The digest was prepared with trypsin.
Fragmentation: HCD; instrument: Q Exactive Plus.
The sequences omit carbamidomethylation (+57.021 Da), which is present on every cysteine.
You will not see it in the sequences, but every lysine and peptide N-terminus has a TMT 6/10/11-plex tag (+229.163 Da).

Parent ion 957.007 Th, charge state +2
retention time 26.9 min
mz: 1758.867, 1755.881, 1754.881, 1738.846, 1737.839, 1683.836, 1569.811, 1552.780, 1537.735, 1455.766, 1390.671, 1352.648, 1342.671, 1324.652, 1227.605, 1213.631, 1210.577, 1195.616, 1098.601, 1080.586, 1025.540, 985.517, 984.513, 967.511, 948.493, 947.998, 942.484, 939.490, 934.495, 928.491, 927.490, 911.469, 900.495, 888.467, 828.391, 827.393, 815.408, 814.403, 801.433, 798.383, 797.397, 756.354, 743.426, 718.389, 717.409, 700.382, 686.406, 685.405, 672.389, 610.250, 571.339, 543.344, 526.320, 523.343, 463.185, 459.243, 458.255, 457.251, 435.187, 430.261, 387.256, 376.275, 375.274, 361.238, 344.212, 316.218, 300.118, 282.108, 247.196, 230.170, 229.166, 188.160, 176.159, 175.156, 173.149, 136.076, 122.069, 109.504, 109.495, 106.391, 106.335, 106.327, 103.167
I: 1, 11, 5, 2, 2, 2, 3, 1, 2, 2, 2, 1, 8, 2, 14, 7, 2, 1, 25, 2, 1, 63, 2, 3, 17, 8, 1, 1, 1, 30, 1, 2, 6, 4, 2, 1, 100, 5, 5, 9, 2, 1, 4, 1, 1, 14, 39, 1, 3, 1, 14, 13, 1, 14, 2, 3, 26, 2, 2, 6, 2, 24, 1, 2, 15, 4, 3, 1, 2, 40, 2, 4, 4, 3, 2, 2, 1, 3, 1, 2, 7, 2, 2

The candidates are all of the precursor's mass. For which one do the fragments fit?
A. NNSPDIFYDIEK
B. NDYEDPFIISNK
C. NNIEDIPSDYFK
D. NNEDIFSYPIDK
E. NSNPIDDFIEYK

C; NNIEDIPSDYFK.

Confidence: firm, 99%
Fragment assignments: 376.275 [y1+ +K], 523.343 [y2+ +F], 686.406 [y3+ +Y], 801.433 [y4+ +D], 888.467 [y5+ +S], 985.517 [y6+ +P], 1098.601 [y7+ +I], 1213.631 [y8+ +D], 1342.671 [y9+ +E], 1455.766 [y10+ +I], 1569.811 [y11+ +N], 344.212 [b1+ +N], 458.255 [b2+ +N], 571.339 [b3+ +I], 700.382 [b4+ +E], 815.408 [b5+ +D], 928.491 [b6+ +I], 1025.540 [b7+ +P], 1227.605 [b9+ +SD], 1390.671 [b10+ +Y], 1537.735 [b11+ +F], 967.511 [y6-H2O+], 1080.586 [y7-H2O+], 1195.616 [y8-H2O+], 1324.652 [y9-H2O+], 1552.780 [y11-NH3+], 797.397 [b5-H2O+], 798.383 [b5-NH3+], 911.469 [b6-NH3+], 1210.577 [b9-NH3+], 316.218 [a1+], 430.261 [a2+], 543.344 [a3+], 672.389 [a4+], 900.495 [a6+], 947.998 [precursor-H2O++], 948.493 [precursor-NH3++], 282.108 [int. PSD-H2O], 300.118 [int. PSD], 463.185 [int. PSDY], 610.250 [int. PSDYF], 136.076 [Y immonium], 230.170 [whole tag]